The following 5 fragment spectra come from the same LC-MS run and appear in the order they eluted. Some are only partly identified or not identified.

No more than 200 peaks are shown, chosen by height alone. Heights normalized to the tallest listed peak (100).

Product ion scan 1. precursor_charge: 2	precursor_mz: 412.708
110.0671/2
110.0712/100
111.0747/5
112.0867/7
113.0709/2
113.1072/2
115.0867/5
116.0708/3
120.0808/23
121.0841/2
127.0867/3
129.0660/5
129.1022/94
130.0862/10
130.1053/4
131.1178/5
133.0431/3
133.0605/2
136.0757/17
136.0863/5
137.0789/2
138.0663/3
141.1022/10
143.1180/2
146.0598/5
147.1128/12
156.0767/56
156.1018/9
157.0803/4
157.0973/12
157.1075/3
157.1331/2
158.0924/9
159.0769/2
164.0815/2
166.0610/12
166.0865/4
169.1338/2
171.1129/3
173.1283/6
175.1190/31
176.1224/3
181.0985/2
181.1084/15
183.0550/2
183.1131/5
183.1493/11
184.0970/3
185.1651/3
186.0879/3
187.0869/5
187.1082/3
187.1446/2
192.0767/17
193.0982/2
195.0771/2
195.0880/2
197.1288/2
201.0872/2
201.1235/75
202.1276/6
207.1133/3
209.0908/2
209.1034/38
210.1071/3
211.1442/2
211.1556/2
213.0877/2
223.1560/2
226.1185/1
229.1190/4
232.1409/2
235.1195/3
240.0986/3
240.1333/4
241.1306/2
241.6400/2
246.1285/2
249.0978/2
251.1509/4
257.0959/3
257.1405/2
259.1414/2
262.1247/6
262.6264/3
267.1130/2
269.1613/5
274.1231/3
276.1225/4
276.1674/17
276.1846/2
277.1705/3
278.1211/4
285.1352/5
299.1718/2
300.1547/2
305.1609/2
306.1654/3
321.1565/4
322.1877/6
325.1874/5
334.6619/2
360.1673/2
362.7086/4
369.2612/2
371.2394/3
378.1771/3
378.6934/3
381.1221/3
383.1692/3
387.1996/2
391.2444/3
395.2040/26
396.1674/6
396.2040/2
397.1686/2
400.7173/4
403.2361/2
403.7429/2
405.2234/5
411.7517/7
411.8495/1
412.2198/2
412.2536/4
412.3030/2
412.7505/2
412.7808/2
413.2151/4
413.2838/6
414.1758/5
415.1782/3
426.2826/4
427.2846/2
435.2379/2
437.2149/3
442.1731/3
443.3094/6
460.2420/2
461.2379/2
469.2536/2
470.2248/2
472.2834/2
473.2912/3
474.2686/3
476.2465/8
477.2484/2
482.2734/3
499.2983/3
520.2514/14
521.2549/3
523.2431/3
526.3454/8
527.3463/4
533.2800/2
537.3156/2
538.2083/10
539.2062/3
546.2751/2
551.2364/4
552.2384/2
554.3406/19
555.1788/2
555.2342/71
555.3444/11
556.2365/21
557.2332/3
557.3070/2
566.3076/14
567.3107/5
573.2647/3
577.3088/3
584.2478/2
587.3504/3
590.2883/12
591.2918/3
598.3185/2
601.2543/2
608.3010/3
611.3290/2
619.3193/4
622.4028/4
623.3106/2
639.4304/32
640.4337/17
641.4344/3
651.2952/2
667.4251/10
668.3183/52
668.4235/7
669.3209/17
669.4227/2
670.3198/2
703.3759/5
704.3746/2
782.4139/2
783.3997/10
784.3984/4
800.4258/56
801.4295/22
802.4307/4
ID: GVIC[+57.0215]GYR
Match confidence: uncertain, 50%
Precursor neutral mass: 823.401 Da
Assignments: y(1)+ 175.1190, y(3)+ 395.2040, y(4)+ 555.2342, y(4)++ 278.1211, y(5)+ 668.3183, y(5)++ 334.6619, b(2)+ 157.0973, y(1)-H2O+ 157.1075, y(1)-NH3+ 158.0924, y(2)-NH3+ 321.1565, y(3)-NH3+ 378.1771, y(4)-NH3+ 538.2083, y(5)-NH3+ 651.2952, a(2)+ 129.1022, internal-C[+57.0215]GY 381.1221, imm R-NH3 112.0867, imm C(cam) 133.0431, imm Y 136.0757, a(2)+ M+1 130.1053, imm Y M+1 137.0789, y(1)+ M+1 176.1224, y(3)+ M+1 396.2040, y(4)+ M+1 556.2365, y(5)+ M+1 669.3209, y(5)+ M+2 670.3198
Looks chimeric with: DIAHPINAETR [z=3] - b(2)+ 229.1190, y(2)+ 276.1674, b(3)+ 300.1547, b(4)+ 437.2149, y(4)+ 476.2465, y(5)+ 590.2883, y(6)+ 703.3759, y(7)+ 800.4258

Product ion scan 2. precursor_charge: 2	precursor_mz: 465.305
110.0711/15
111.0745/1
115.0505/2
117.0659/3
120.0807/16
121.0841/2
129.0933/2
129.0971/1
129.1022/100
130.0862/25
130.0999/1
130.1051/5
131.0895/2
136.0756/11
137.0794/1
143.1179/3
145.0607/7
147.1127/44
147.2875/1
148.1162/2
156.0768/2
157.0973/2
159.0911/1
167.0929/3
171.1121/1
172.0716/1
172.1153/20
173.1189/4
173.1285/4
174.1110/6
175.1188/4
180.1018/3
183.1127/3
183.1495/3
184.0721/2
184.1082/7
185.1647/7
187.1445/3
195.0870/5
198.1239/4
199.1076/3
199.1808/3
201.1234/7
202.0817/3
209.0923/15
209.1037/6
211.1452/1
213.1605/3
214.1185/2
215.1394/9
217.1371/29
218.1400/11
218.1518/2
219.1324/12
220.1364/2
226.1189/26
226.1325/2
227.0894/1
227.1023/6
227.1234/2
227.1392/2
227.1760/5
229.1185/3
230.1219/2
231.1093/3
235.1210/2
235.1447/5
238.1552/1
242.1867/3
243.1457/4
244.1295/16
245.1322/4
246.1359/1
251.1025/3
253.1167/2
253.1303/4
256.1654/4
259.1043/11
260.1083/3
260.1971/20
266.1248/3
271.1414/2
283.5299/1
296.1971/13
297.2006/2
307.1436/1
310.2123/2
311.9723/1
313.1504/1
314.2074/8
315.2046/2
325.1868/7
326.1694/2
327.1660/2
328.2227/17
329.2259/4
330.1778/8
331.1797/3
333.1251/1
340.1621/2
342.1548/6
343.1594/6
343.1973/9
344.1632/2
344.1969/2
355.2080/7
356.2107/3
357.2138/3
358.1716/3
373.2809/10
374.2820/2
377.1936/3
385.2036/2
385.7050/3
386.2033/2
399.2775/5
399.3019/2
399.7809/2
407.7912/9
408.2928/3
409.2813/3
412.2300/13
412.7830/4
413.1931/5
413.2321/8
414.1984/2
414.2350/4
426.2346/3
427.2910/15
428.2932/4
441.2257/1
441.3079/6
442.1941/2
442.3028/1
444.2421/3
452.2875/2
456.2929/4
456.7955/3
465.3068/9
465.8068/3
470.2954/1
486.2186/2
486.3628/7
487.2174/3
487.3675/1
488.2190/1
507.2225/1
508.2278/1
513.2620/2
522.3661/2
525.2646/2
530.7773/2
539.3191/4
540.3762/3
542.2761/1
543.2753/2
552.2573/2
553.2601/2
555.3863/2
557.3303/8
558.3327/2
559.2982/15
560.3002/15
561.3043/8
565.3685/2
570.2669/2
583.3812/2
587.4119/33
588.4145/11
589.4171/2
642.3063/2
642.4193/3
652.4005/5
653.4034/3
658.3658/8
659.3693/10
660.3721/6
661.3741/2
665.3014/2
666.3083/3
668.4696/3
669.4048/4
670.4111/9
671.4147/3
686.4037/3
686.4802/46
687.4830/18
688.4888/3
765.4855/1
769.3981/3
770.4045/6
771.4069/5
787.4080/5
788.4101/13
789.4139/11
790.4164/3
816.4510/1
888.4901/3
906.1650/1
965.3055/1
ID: DKVTLLIK
Match confidence: secure, 99%
Intensity explained: 48%
Precursor neutral mass: 928.595 Da
Assignments: y(1)+ 147.1127, y(2)+ 260.1971, y(3)+ 373.2809, y(4)+ 486.3628, y(5)+ 587.4119, y(6)+ 686.4802, y(7)++ 407.7912, b(2)+ 244.1295, b(3)+ 343.1973, b(4)+ 444.2421, b(5)+ 557.3303, b(6)+ 670.4111, y(1)-H2O+ 129.1022, y(1)-NH3+ 130.0862, y(2)-H2O+ 242.1867, y(6)-H2O+ 668.4696, y(7)-NH3++ 399.2775, b(2)-H2O+ 226.1189, b(2)-NH3+ 227.1023, b(3)-H2O+ 325.1868, b(3)-NH3+ 326.1694, b(4)-H2O+ 426.2346, b(5)-H2O+ 539.3191, b(6)-H2O+ 652.4005, b(7)-H2O+ 765.4855, a(3)+ 315.2046, a(6)+ 642.4193, prec++ 465.3068, internal-VTL-H2O 296.1971, internal-TLL-H2O 310.2123, internal-VTL 314.2074, internal-TLL 328.2227, internal-VTLL 427.2910, internal-TLLI 441.3079, internal-KVTL 442.3028, y(1)-H2O+ M+1 130.1051, y(1)-NH3+ M+1 131.0895, y(1)+ M+1 148.1162, b(2)+ M+1 245.1322, b(2)+ M+2 246.1359, internal-VTL-H2O M+1 297.2006, internal-TLL M+1 329.2259, b(3)+ M+1 344.1969, y(3)+ M+1 374.2820, y(7)-NH3++ M+1 399.7809, y(7)++ M+1 408.2928, internal-VTLL M+1 428.2932, prec++ M+1 465.8068, y(4)+ M+1 487.3675, b(5)+ M+1 558.3327, y(5)+ M+1 588.4145, y(5)+ M+2 589.4171, b(6)-H2O+ M+1 653.4034, b(6)+ M+1 671.4147, y(6)+ M+1 687.4830, y(6)+ M+2 688.4888

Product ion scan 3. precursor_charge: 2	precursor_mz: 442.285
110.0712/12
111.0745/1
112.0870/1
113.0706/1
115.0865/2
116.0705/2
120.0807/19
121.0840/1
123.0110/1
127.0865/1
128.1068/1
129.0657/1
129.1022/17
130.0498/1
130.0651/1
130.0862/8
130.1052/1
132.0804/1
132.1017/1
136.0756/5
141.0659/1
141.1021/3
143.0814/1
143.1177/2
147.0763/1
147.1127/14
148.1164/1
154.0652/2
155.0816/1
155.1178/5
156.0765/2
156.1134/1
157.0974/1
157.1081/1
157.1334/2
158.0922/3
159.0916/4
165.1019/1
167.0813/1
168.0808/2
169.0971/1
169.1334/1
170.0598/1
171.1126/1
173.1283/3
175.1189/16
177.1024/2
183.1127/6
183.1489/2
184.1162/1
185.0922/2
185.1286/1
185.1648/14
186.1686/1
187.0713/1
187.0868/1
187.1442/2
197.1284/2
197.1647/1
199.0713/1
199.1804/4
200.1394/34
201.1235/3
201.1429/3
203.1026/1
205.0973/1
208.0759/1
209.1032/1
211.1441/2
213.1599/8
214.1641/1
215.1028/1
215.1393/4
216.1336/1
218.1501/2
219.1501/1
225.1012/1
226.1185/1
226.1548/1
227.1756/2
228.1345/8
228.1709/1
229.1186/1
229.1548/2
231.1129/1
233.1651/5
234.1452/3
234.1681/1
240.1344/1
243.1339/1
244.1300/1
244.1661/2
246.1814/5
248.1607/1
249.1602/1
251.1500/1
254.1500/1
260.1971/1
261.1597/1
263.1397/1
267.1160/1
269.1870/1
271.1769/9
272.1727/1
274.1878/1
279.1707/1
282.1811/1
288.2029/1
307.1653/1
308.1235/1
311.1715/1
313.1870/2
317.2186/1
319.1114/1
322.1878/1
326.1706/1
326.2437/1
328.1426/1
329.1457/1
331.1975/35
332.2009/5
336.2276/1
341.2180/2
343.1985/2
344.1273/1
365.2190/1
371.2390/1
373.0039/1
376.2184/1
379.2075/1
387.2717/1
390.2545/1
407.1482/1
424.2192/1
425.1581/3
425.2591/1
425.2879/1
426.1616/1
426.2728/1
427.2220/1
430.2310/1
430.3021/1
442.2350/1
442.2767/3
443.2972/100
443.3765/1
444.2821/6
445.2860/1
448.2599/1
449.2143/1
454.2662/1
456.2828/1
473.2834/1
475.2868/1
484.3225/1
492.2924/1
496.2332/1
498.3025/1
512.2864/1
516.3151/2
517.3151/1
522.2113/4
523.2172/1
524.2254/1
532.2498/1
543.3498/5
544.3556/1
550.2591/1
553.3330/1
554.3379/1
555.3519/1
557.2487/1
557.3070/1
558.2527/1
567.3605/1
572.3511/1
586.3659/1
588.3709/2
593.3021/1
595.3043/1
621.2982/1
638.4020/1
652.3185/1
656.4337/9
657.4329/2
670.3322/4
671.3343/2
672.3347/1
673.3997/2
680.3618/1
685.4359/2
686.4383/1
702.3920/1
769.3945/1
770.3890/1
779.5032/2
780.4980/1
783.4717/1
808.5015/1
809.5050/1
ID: NIIVIPSK
Match confidence: probable, 95%
Intensity explained: 29%
Precursor neutral mass: 882.555 Da
Assignments: y(1)+ 147.1127, y(2)+ 234.1452, y(3)+ 331.1975, y(4)+ 444.2821, y(5)+ 543.3498, y(6)+ 656.4337, b(2)+ 228.1345, b(3)+ 341.2180, y(1)-H2O+ 129.1022, y(1)-NH3+ 130.0862, y(2)-H2O+ 216.1336, y(3)-H2O+ 313.1870, y(4)-H2O+ 426.2728, a(2)+ 200.1394, internal-IIV 326.2437, y(1)+ M+1 148.1164, a(2)+ M+1 201.1429, y(3)+ M+1 332.2009, y(4)+ M+1 445.2860, y(5)+ M+1 544.3556, y(6)+ M+1 657.4329
Looks chimeric with: KLFQGIAHIGIK [z=3] - y(2)+ 260.1971, y(3)+ 317.2186, y(4)+ 430.3021, b(4)+ 517.3151, y(5)+ 567.3605, y(6)+ 638.4020, y(8)+ 808.5015

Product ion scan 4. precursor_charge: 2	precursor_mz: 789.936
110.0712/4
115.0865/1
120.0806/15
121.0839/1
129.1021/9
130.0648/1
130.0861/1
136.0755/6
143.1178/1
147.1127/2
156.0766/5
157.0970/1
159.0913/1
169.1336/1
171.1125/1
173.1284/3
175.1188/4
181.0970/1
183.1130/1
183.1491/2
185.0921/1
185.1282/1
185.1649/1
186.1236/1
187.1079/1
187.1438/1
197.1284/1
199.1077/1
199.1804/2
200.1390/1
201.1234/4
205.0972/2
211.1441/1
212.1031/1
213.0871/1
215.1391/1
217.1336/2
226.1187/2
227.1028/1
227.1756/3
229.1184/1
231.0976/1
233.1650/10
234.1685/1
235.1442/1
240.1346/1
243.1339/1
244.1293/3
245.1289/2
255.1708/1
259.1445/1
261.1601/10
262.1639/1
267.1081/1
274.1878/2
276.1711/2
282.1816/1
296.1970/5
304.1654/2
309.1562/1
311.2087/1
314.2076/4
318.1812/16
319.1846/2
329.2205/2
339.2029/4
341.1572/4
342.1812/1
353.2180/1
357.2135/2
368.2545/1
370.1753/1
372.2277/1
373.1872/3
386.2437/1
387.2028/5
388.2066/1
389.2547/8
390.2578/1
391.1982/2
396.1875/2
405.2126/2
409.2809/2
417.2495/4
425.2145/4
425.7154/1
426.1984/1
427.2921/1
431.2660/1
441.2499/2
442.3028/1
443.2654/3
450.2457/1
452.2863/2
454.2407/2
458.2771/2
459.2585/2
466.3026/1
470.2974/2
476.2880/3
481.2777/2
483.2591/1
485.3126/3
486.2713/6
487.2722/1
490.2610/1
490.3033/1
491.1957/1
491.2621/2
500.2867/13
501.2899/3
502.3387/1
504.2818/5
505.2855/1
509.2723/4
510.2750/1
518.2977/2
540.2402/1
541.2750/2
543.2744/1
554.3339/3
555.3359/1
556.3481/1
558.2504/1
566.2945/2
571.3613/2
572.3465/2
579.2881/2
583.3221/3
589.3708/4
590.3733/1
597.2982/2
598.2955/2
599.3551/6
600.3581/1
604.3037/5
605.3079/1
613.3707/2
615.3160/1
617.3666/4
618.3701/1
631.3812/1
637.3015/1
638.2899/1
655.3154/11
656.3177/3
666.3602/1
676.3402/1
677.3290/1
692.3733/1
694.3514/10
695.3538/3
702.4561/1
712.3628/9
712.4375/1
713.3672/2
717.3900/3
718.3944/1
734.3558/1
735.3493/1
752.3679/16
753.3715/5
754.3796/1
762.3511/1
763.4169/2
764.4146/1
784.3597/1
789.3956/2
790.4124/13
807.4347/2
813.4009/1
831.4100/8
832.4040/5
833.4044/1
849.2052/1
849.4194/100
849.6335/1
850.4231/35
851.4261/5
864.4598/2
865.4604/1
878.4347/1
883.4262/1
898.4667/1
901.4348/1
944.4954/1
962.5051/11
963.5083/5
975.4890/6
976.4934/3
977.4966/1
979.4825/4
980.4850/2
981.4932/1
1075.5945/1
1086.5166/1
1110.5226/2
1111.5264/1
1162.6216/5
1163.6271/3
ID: no peptide assigned
Precursor neutral mass: 1577.857 Da

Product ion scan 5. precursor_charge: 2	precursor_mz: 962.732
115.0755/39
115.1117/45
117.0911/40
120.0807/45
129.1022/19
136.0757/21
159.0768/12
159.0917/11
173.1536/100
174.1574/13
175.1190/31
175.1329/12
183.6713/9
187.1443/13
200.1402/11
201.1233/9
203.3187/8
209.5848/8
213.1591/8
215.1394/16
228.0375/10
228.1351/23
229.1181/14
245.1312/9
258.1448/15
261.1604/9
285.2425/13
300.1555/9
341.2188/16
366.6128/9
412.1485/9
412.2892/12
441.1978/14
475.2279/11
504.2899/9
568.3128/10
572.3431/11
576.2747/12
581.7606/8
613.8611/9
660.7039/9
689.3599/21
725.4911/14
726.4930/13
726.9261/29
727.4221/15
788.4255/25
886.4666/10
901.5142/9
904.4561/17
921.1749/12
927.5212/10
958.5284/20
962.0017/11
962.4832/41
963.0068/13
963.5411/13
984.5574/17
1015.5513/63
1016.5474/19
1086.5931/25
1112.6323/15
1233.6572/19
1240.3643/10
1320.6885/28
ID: none found
Precursor neutral mass: 1923.449 Da
Some peaks fit a peptide that may have been co-isolated: KGLITLVASDNLNLLSFAGGIVITANDR [z=3] - y(1)+ 175.1190, b(4)+ 412.2892, y(4)+ 475.2279, y(5)+ 576.2747, y(6)+ 689.3599, b(7)+ 725.4911, y(7)+ 788.4255, y(8)+ 901.5142, y(9)+ 958.5284, y(10)+ 1015.5513, y(11)+ 1086.5931, b(11)+ 1112.6323, y(12)+ 1233.6572, y(13)+ 1320.6885

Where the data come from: Protein digestion was performed with trypsin. The instrument in this experiment was Orbitrap Exploris 480; ions were fragmented by HCD.